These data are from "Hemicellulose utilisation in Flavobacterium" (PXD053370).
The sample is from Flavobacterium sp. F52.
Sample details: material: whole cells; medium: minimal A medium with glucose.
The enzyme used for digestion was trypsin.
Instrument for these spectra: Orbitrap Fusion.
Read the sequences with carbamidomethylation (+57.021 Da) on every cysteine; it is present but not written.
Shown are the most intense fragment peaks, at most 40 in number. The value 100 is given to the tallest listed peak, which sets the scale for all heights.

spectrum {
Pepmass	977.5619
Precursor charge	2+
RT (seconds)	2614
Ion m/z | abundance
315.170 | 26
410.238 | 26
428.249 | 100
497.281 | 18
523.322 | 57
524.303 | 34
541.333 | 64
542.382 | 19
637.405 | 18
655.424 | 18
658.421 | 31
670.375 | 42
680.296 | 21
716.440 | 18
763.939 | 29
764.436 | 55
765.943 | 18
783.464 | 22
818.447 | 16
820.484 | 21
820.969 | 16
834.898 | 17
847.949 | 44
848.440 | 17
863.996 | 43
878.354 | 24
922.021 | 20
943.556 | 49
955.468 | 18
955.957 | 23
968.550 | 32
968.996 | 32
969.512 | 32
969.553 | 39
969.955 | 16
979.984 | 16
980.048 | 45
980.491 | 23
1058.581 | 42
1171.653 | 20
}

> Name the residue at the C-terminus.
R, arginine.

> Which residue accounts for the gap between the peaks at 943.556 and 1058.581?
A residue mass of 115.027, that of aspartate (D), matches the observed gap of 115.025.

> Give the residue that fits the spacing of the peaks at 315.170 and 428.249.
A gap of 113.079 fits leucine or isoleucine (L/I), residue mass 113.084.

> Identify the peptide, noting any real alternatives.
* INSLLIEIDGIDKEILR - 0.99

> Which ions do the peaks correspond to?
428.249 -> b4; 541.333 -> b5; 523.322 -> b5-H2O; 943.556 -> y8; 863.996 -> y15 2+; 1058.581 -> y9; 524.303 -> b5-NH3; 968.550 -> precursor-H2O 2+; 658.421 -> y5; 763.939 -> y13 2+; 315.170 -> b3; 410.238 -> b4-H2O; 783.464 -> b7; 820.484 -> y14 2+; 1171.653 -> y10

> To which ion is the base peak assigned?
For m/z 428.249, the assignment is b4: the first 4 residues (INSL), charge 1+.

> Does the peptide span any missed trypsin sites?
1, located after K13.

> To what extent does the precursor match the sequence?
That is an error of -2.8 ppm, since the calculated m/z is 977.5646.

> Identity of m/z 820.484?
The ion at m/z 820.484 is y14 2+, corresponding to the last 14 residues (LLIEIDGIDKEILR), charge 2+.